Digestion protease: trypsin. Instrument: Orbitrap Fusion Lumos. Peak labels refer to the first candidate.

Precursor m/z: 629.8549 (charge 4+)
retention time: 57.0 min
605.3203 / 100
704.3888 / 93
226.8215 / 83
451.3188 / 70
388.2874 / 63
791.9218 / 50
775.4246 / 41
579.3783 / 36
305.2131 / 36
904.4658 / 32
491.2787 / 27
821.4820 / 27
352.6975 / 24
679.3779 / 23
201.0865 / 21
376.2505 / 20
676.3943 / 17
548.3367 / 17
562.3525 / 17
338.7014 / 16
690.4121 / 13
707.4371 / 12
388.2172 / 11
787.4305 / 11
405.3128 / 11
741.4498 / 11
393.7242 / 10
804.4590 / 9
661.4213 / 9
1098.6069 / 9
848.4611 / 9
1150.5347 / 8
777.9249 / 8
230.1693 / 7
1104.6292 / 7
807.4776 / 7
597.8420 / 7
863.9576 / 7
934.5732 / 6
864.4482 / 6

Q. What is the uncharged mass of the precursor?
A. With 1.00728 as the proton mass, (m/z − 1.00728) × 4 = 2515.390 Da.

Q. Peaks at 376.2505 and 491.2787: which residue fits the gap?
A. Spacing 115.0282 -> asparagine (N) with deamidation, residue mass 115.0269.

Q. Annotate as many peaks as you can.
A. 201.0865 internal-AE, 305.2131 intact tag, 376.2505 b1, 451.3188 y1, 491.2787 b2, 548.3367 internal-DK(tmtpro), 562.3525 y2-NH3, 579.3783 y2, 605.3203 b4, 661.4213 internal-DK(tmtpro)I, 676.3943 a5, 679.3779 internal-MDK(tmtpro), 690.4121 y3-NH3, 704.3888 b5, 707.4371 y3, 741.4498 y7++, 775.4246 b6, 791.9218 b10++, 804.4590 y4-NH3, 821.4820 y4, 848.4611 b11++, 904.4658 b7, 1150.5347 b9

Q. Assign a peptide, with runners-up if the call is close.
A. (tmtpro)-AN(deam)GGVAEMDK(tmtpro)INQQK(tmtpro)
Est. probability: 0.99

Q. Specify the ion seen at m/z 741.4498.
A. That's y7++ at m/z 741.4498, in other words the last 7 residues (DKINQQK), charge 2+.

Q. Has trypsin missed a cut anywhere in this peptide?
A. The sequence shows 1: after K10.

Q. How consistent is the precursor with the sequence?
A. The deviation from the calculated m/z of 629.8544 is +0.7 ppm.

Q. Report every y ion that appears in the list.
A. y1, y2, y3, y4 and y7.